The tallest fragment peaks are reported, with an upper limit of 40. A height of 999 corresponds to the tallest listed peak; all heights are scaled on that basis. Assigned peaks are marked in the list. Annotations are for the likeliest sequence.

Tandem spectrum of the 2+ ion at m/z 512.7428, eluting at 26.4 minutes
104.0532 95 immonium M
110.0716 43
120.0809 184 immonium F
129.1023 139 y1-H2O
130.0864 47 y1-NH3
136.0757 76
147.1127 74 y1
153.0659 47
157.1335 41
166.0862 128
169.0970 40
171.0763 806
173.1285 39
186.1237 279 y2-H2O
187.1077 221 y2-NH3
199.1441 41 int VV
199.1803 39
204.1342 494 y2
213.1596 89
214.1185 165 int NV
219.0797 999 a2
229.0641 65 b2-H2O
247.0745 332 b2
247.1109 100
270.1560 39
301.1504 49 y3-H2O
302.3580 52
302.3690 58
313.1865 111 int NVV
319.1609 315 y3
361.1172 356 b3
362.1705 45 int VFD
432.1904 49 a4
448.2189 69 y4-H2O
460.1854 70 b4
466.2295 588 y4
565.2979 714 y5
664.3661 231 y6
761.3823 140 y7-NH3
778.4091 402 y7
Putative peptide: DMNVVFDGK
Posterior probability: 99%
Mods: none | Precursor error: +1.5 ppm | Explained intensity: 80% | Bonds covered: 7 of 8 | Neutral mass: 1023.471 Da

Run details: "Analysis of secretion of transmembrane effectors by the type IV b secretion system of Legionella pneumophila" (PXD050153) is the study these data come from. Sample species: Legionella pneumophila. Sucrose gradient membrane fractionation into 12 fractions, optional 8 M urea extraction, SDS-PAGE, in-gel trypsin/chymotrypsin digestion; Easy-nLC 1200 reversed phase 57 or 87 min gradient, Q Exactive HF data-dependent HCD. The peptides come from proteins digested with trypsin. Fragment ions were generated by HCD.